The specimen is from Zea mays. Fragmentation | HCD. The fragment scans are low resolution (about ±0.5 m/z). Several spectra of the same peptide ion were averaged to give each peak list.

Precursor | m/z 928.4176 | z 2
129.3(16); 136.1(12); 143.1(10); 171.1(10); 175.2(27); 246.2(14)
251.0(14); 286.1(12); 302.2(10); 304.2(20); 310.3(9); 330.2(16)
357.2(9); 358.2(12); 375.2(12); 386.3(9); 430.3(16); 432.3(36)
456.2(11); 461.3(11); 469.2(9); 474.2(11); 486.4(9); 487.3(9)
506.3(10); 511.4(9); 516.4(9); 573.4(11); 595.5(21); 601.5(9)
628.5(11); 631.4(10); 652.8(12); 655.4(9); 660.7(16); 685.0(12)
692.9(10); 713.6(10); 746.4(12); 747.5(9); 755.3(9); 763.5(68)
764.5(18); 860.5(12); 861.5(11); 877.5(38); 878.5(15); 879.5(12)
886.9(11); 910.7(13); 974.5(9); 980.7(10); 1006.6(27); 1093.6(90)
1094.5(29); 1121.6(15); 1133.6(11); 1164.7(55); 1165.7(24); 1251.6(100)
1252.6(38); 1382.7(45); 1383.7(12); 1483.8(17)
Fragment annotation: 136.1: Y immonium, 143.1: a2, 171.1: b2, 175.2: y1, 246.2: y2, 432.3: y3, 456.2: b5-H2O, 474.2: b5, 595.5: y4, 746.4: y6-NH3, 763.5: y6, 764.5: y6 isotope, 860.5: y7-NH3, 877.5: y7, 878.5: y7 isotope, 1006.6: y8, 1093.6: y9, 1094.5: y9 isotope, 1164.7: y10, 1165.7: y10 isotope, 1251.6: y11, 1252.6: y11 isotope, 1382.7: y12, 1383.7: y12 isotope, 1483.8: y13
Proposed peptide: VASDTMSASENPAYWAR [very strong, 99%]
Molecular formula: C79H118N22O28S
Monoisotopic mass: 1854.8207 Da
Matched intensity: 63%
Cleavages seen: 13 of 16
Stretches of unproven order: V1-A2, S3-D4, P12-A13